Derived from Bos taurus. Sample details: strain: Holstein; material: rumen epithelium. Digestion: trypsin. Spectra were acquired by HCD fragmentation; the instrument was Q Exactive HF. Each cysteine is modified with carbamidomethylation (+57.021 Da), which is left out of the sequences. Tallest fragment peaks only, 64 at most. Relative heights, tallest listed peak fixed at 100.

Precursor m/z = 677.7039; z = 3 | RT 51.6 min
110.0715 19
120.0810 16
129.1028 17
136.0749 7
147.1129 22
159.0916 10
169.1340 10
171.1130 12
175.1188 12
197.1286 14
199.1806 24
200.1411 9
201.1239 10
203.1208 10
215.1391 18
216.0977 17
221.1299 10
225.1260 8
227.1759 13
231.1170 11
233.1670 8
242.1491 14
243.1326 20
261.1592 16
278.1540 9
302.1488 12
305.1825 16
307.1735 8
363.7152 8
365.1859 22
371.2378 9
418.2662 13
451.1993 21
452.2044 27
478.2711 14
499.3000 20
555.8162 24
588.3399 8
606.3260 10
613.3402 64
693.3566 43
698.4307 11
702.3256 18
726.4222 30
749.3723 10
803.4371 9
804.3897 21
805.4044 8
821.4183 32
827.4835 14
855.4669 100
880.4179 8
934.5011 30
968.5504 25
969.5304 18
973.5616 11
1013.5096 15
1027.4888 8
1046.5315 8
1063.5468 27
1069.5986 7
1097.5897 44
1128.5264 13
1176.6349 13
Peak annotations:
m/z 147.1129: y1
m/z 278.1540: y2
m/z 365.1859: y3
m/z 478.2711: y4
m/z 606.3260: y5
m/z 693.3566: y6
m/z 821.4183: y7
m/z 934.5011: y8
m/z 1063.5468: y9
m/z 1176.6349: y10
m/z 371.2378: b3
m/z 499.3000: b4
m/z 613.3402: b5
m/z 307.1735: b5++
m/z 726.4222: b6
m/z 363.7152: b6++
m/z 855.4669: b7
m/z 968.5504: b8
m/z 1097.5897: b9
m/z 129.1028: y1-H2O
m/z 804.3897: y7-NH3
m/z 1046.5315: y9-NH3
m/z 698.4307: a6
m/z 1069.5986: a9
m/z 197.1286: int. TL-H2O
m/z 201.1239: int. LS
m/z 215.1391: int. TL
m/z 216.0977: int. QS
m/z 242.1491: int. LQ
m/z 243.1326: int. LE
ID: RTLQNLEIELQSQLSMK (99%)
Modified residues: none; Chemical formula: C86H151N25O29S; Error: +3.4 ppm; Explained intensity: 61%; Bonds covered: 14 of 16; Source protein: Keratin, type I cytoskeletal 14 (KRT14, F1MC11); Organism: Bos taurus; Order not fixed by the main ion series: R1-L3